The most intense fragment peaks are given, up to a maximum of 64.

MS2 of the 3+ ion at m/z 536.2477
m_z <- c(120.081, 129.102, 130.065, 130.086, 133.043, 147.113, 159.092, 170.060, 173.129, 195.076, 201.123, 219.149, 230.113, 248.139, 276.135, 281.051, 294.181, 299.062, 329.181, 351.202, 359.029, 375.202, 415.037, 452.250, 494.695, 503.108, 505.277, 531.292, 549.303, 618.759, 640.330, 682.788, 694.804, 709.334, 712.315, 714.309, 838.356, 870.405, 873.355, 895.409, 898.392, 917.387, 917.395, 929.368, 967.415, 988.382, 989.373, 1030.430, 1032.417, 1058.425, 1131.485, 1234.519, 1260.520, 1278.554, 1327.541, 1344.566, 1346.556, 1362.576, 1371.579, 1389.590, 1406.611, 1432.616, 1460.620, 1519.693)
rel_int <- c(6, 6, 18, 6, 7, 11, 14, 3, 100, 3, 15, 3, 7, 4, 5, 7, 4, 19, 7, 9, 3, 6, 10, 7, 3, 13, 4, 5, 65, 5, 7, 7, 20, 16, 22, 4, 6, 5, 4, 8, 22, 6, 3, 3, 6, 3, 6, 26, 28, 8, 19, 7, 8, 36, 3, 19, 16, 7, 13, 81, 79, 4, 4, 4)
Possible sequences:
  SIQFVDWC[Carbamidomethyl]PTGFK and a sodium ion in place of a proton (+21.982 Da), position not fixed by the fragments: 0.90
Observed mass: 1605.721 Da
Identified fragments: a2 173.129 | y11-NH3 1389.590 | y11 1406.611 | y5 549.303 | y10 1278.554 | y8 1032.417 | b7 898.392 | b6 712.315 | y11-H2O++ 694.804 | y9 1131.485 | y6 709.334 | b2 201.123 | immonium W 159.092 | y1 147.113 | y3 351.202 | y7 895.409 | b8 1058.425 | b3 329.181 | y4 452.250 | immonium C(cam) 133.043 | internal QFV 375.202 | immonium F 120.081 | y1-H2O 129.102 | y1-NH3 130.086 | internal QF 276.135 | a7 870.405 | y5-H2O 531.292 | b12 1460.620 | internal QF-CO 248.139 | y12 1519.693 | y2 294.181

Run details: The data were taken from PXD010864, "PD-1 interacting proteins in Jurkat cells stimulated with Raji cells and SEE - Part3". The sample originates from Homo sapiens. Sample conditions: strain: Jurkat T cells with Raji B cells; material: cell lysate; extract: Strep-Tactin affinity purification of PD-1 complexes. The sample was digested using trypsin. Instrument of acquisition: Orbitrap Fusion Lumos. The peak lists were processed by MaxQuant, which moves fragments of known charge to their 1+ m/z.